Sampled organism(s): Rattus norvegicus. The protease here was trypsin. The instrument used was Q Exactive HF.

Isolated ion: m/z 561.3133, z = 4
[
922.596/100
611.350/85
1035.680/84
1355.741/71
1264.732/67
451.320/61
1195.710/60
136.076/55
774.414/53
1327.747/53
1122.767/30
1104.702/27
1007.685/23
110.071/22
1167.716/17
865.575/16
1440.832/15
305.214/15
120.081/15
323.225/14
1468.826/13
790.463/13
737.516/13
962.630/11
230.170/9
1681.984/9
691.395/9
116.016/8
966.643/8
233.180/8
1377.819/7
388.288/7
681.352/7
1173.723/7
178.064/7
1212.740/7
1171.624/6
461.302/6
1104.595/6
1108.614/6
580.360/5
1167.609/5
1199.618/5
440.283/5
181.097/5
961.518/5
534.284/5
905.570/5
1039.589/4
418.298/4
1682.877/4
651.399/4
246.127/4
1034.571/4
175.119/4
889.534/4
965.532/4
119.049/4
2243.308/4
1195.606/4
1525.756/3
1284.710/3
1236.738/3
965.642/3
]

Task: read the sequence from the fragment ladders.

For the precursor at m/z 561.3133 in charge state 4+, the neutral mass is 2241.224 Da.

From the C-terminus, the y series, with water plus one proton (19.018) as its origin:
y1 451.320: +432.302 = K(+304.21)
y2 611.350: +160.030 = C(+57.02)
y3 774.414: +163.064 = Y
End of the y ladder to MH+: 1467.82 = a gap (residues unknown)

Series: b; read from: N-terminus; start: a proton (1.007):
b1 737.516: +736.509 = K(+304.21) with the terminal +304.21
b2 865.575: +128.059 = Q
b3 922.596: +57.021 = G
b4 1035.680: +113.084 = L/I
b5 1195.710: +160.030 = C(+57.02)
b6 1355.741: +160.031 = C(+57.02)
b7 1468.826: +113.085 = L/I
MH+ - H2O - last b ion: 755.39 = a gap (residues unknown)

matched_peptide = [TMTpro]-K[TMTpro]QGLC[Carbamidomethyl]C[Carbamidomethyl]IYC[Carbamidomethyl]K[TMTpro]; calculated_mass = 2241.225 Da. Caveat: nothing in these steps tells L from I.

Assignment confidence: very strong, 99%
Peak labels: 922.596 b3+, 611.350 y2+, 1035.680 b4+, 1355.741 b6+, 451.320 y1+, 1195.710 b5+, 136.076 immonium Y, 774.414 y3+, 1327.747 a6+, 1007.685 a4+, 1167.716 a5+, 865.575 b2+, 1440.832 a7+, 305.214 intact tag, 1468.826 b7+, 737.516 b1+, 905.570 b3-NH3+